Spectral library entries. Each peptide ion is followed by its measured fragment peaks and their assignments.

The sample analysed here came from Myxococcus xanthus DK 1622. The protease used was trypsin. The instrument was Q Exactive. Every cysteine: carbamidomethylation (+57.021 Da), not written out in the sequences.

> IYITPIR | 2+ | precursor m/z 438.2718
66.712 (int. 3)
66.715 (int. 2)
69.071 (int. 3)
70.066 (int. 18) (Imm-P)
72.082 (int. 13)
74.061 (int. 2) (Imm-T)
84.045 (int. 1)
84.082 (int. 2)
86.097 (int. 100) (Imm-L/I)
110.072 (int. 3)
112.087 (int. 2) (Imm-R-NH3)
113.071 (int. 2)
120.081 (int. 5)
127.087 (int. 3)
129.102 (int. 3)
131.082 (int. 2)
136.076 (int. 48) (Imm-Y)
141.102 (int. 2)
155.082 (int. 3)
157.133 (int. 1)
158.092 (int. 2) (y1-NH3)
159.092 (int. 4)
169.097 (int. 2)
170.060 (int. 2)
175.119 (int. 15) (y1)
183.149 (int. 2) (int. PI-CO)
187.144 (int. 3) (int. IT-CO)
205.097 (int. 2)
211.144 (int. 1) (int. PI)
215.139 (int. 3) (int. IT)
226.119 (int. 1)
228.619 (int. 3)
249.160 (int. 38) (a2)
255.149 (int. 2)
272.176 (int. 2)
274.187 (int. 3)
276.135 (int. 3)
277.155 (int. 14) (b2)
288.648 (int. 2)
293.171 (int. 5)
304.129 (int. 2)
319.174 (int. 2)
368.230 (int. 6) (y3-NH3)
385.211 (int. 3)
385.259 (int. 8) (y3)
386.222 (int. 2)
417.245 (int. 2)
429.717 (int. 2)
442.277 (int. 4)
456.252 (int. 6)
486.305 (int. 14) (y4)
488.283 (int. 5)
527.332 (int. 2)
555.319 (int. 8)
575.317 (int. 1)
576.291 (int. 2)
581.377 (int. 2) (y5-H2O)
585.336 (int. 3)
586.340 (int. 3)
598.365 (int. 3)
599.387 (int. 32) (y5)
642.353 (int. 4)
726.439 (int. 2)
762.452 (int. 13) (y6)
How sure: 99%

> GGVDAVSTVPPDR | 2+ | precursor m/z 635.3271
101.071 (int. 11)
102.055 (int. 5)
104.053 (int. 16)
105.066 (int. 13)
110.072 (int. 12)
112.087 (int. 5) (Imm-R-NH3)
120.081 (int. 15)
129.102 (int. 27) (int. GV-CO)
136.076 (int. 16)
141.102 (int. 5)
143.118 (int. 6) (int. AV-CO)
147.113 (int. 11)
157.097 (int. 6) (int. GV)
169.097 (int. 7)
171.112 (int. 4) (int. AV)
173.128 (int. 19) (int. TV-CO)
175.119 (int. 60) (y1)
186.124 (int. 5) (a3)
187.071 (int. 6) (int. DA)
187.144 (int. 16)
197.128 (int. 5) (int. VP)
201.124 (int. 6) (int. TV)
204.134 (int. 6)
214.119 (int. 7) (b3)
215.103 (int. 7) (int. VD)
216.098 (int. 23)
235.108 (int. 43)
258.145 (int. 5) (int. AVS)
263.102 (int. 5)
270.145 (int. 5)
287.135 (int. 27)
301.114 (int. 19)
311.135 (int. 5) (b4-H2O)
320.162 (int. 5)
329.147 (int. 19) (b4)
355.158 (int. 5)
372.188 (int. 12) (a5)
383.192 (int. 5)
385.209 (int. 5) (int. VDAV)
400.183 (int. 25) (b5)
435.235 (int. 12)
454.233 (int. 7)
463.718 (int. 30)
467.226 (int. 15) (y4-NH3)
471.260 (int. 6) (y9^2)
480.261 (int. 12)
484.252 (int. 100) (y4)
499.252 (int. 13) (b6)
541.315 (int. 4)
583.320 (int. 11) (y5)
656.343 (int. 5)
684.365 (int. 21) (y6)
763.367 (int. 4)
764.369 (int. 5)
771.398 (int. 91) (y7)
821.352 (int. 5)
829.377 (int. 15)
870.461 (int. 22) (y8)
878.408 (int. 14)
884.458 (int. 12)
926.433 (int. 6)
941.507 (int. 5) (y9)
1007.455 (int. 10)
1056.526 (int. 6) (y10)
How sure: 99%

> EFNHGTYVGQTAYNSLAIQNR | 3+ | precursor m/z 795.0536
175.119 (int. 20) (y1)
185.129 (int. 9) (int. LA)
186.088 (int. 14) (int. GQ)
202.082 (int. 12) (int. NS)
205.098 (int. 22)
212.103 (int. 12)
252.097 (int. 11)
257.161 (int. 12)
258.145 (int. 15)
269.125 (int. 33)
274.103 (int. 10)
275.172 (int. 26)
276.135 (int. 11)
278.113 (int. 12) (int. YN)
289.162 (int. 17) (y2)
339.204 (int. 10)
346.208 (int. 26)
365.145 (int. 8) (int. YNS)
400.194 (int. 9) (y3-NH3)
417.221 (int. 44) (y3)
431.232 (int. 8)
447.257 (int. 30)
449.240 (int. 13)
502.269 (int. 21)
520.279 (int. 15)
528.221 (int. 9) (b4)
530.306 (int. 53) (y4)
600.266 (int. 9)
601.342 (int. 100) (y5)
608.773 (int. 32) (b11-H2O^2)
610.319 (int. 19)
617.780 (int. 9) (b11^2)
630.298 (int. 9)
644.294 (int. 17) (b12-H2O^2)
668.276 (int. 9) (b6-H2O)
686.288 (int. 15) (b6)
695.420 (int. 57)
714.425 (int. 50) (y6)
776.434 (int. 10)
777.427 (int. 10)
801.459 (int. 60) (y7)
810.442 (int. 9)
811.457 (int. 10)
831.341 (int. 17) (b7-H2O)
849.351 (int. 34) (b7)
898.474 (int. 19) (y8-NH3)
915.502 (int. 79) (y8)
925.472 (int. 13)
926.475 (int. 21)
930.410 (int. 17) (b8-H2O)
948.422 (int. 47) (b8)
1005.443 (int. 22) (b9)
1039.562 (int. 12)
1061.537 (int. 25) (y9-NH3)
1078.565 (int. 67) (y9)
1110.596 (int. 15)
1132.583 (int. 9) (y10-NH3)
1133.495 (int. 18) (b10)
1149.602 (int. 25) (y10)
1216.544 (int. 9) (b11-H2O)
1250.652 (int. 21) (y11)
1287.577 (int. 14) (b12-H2O)
1305.584 (int. 20) (b12)
1312.662 (int. 9)
How sure: 99%

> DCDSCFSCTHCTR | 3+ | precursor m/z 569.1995
120.081 (int. 30) (Imm-F)
129.102 (int. 48)
130.086 (int. 20)
133.044 (int. 33) (Imm-C(cam))
133.061 (int. 100)
136.076 (int. 8)
147.113 (int. 36)
155.118 (int. 59)
159.077 (int. 28)
169.097 (int. 7)
169.134 (int. 6)
175.119 (int. 28) (y1)
183.113 (int. 35)
185.056 (int. 22)
197.129 (int. 8)
199.108 (int. 6)
201.123 (int. 13)
213.033 (int. 6)
218.150 (int. 8)
227.102 (int. 6)
240.134 (int. 6)
242.012 (int. 6)
248.070 (int. 31) (a2)
259.038 (int. 15)
276.065 (int. 32) (b2)
276.167 (int. 15) (y2)
280.112 (int. 6)
289.187 (int. 13)
300.083 (int. 15)
320.173 (int. 17)
345.086 (int. 27)
363.098 (int. 14) (a3)
390.230 (int. 7)
391.092 (int. 6) (b3)
425.208 (int. 14)
436.198 (int. 33) (y3)
461.189 (int. 7) (y7^2)
468.221 (int. 7)
469.240 (int. 7)
519.747 (int. 8)
520.244 (int. 8)
534.722 (int. 22) (y8^2)
551.279 (int. 7)
559.795 (int. 6)
560.289 (int. 22)
573.257 (int. 33) (y4)
602.283 (int. 18)
606.218 (int. 5) (y9-NH3^2)
607.284 (int. 6)
614.739 (int. 14) (y9^2)
642.394 (int. 57)
658.251 (int. 16) (y10^2)
674.302 (int. 29) (y5)
715.764 (int. 15) (y11^2)
737.310 (int. 6)
808.349 (int. 6)
818.425 (int. 23)
834.327 (int. 27) (y6)
909.448 (int. 6)
920.447 (int. 8)
921.362 (int. 56) (y7)
922.381 (int. 24)
955.491 (int. 35)
1068.435 (int. 27) (y8)
How sure: 99%